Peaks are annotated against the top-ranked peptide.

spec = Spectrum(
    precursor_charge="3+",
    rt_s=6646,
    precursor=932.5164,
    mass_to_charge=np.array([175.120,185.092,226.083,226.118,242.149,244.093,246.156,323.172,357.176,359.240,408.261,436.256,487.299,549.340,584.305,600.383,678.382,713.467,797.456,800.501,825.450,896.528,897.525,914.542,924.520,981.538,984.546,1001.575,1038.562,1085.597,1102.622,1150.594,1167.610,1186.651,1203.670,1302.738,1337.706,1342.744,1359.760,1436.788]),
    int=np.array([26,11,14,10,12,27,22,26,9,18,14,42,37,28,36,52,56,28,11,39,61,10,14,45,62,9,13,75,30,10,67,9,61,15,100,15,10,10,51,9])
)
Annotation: 175.120 is y1 +R, 246.156 is y2 +A, 359.240 is y3 +I, 487.299 is y4 +Q, 600.383 is y5 +I, 713.467 is y6 +I, 800.501 is y7 +S, 914.542 is y8 +N, 1001.575 is y9 +S, 1102.622 is y10 +T, 1203.670 is y11 +T, 1302.738 is y12 +V, 1359.760 is y13 +G, 981.538 is b10, 1436.788 is b14, 896.528 is y8-18, 984.546 is y9-17, 1085.597 is y10-17, 1186.651 is y11-17, 1342.744 is y13-17, 226.083 is internal NE-18, 226.118 is internal PGA, 242.149 is internal IQ, 244.093 is internal NE, 323.172 is internal PPGA, 357.176 is internal NEL, 436.256 is internal PPGAI, 549.340 is internal PPGAIL
Peptide call: GVPPGAILEFVNELGVTTSNSIIQIAR
Confidence: 99%
Mods: none; Formula: C125H207N33O39; Monoisotopic mass: 2794.5229 Da; Error: +1.6 ppm

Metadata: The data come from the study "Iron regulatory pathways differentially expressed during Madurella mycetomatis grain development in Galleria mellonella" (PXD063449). Sample: Madurella mycetomatis. Experimental condition: strain: MM55; material: mycelia; treatment: iron limitation; time: 7 days; medium: iron-deplete yeast nitrogen base with glucose and glutamine, pH 6.5; extract: SDS lysate, FASP tryptic digest. The digestion used trypsin. The instrument was Q Exactive, and the fragmentation method was HCD.